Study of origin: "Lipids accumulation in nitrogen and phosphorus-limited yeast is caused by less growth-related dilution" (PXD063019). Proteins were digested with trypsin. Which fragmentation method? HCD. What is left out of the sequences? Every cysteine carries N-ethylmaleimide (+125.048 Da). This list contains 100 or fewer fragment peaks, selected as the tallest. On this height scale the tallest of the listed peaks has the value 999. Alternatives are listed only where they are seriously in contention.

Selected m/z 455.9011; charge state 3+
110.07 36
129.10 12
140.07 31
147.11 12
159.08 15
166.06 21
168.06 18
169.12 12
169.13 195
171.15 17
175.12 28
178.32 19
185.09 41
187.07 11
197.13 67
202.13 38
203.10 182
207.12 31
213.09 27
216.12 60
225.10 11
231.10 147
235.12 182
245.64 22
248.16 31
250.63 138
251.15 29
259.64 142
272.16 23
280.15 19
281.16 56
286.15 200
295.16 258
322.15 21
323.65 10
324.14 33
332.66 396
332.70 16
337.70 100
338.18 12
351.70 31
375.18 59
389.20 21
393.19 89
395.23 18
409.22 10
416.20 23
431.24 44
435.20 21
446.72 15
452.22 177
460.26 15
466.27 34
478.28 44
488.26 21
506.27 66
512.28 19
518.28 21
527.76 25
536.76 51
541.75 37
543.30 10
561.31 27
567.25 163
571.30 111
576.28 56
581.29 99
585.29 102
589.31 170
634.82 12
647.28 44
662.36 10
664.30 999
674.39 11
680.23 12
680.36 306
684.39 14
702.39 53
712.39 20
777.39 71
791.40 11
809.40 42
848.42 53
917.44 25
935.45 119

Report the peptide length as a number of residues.
Number of residues: 12.

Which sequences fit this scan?
PVPHSAIPDNYR - 0.99

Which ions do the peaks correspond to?
immonium H = 110.07, SA internal = 159.08, a2 = 169.13, y1 = 175.12, PD-CO internal = 185.09, b2 = 197.13, PH-CO internal = 207.12, PD internal = 213.09, b4++ = 216.12, HS internal = 225.10, PH internal = 235.12, b5-H2O++ = 250.63, b5++ = 259.64, b6-H2O++ = 286.15, b6++ = 295.16, PHS internal = 322.15, y5-H2O++ = 323.65, y5++ = 332.66, y2 = 338.18, b7++ = 351.70, y6++ = 389.20, PHSA internal = 393.19, HSAI internal = 409.22, b4 = 431.24, y3-NH3 = 435.20, y3 = 452.22, PHSAI internal = 506.27, b5 = 518.28, y9-H2O++ = 527.76, y9++ = 536.76, a6 = 561.31, y4 = 567.25, b6-H2O = 571.30, y10-H2O++ = 576.28, y10++ = 585.29, b6 = 589.31, y11++ = 634.82, y5-NH3 = 647.28, y5 = 664.30, b7-H2O = 684.39, b7 = 702.39, y6 = 777.39, y7 = 848.42, y8-H2O = 917.44, y8 = 935.45
Apparently also in the isolation window: TEVDAFTK [z=2] - y1 = 147.11, b2 = 231.10, y2 = 248.16, y3 = 395.23, y4 = 466.27, y5 = 581.29, y6 = 680.36, y7 = 809.40